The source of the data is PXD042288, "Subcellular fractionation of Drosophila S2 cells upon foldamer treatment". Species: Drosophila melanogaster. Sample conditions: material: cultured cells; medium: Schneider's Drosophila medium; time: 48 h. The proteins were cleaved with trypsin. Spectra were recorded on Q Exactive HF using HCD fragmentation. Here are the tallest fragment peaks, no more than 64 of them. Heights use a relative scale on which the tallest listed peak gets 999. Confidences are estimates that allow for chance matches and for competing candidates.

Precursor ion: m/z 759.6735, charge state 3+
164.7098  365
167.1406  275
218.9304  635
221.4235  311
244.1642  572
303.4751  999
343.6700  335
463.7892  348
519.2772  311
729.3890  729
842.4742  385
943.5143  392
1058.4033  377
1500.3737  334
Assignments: 244.1642 -> y2 +PK, 729.3890 -> y7, 842.4742 -> y8 +I, 943.5143 -> y9 +T, 1058.4033 -> b11
Assignment: GSDM[Oxidation]AHSALGDM[Oxidation]ETIQQSAAPK, 0.60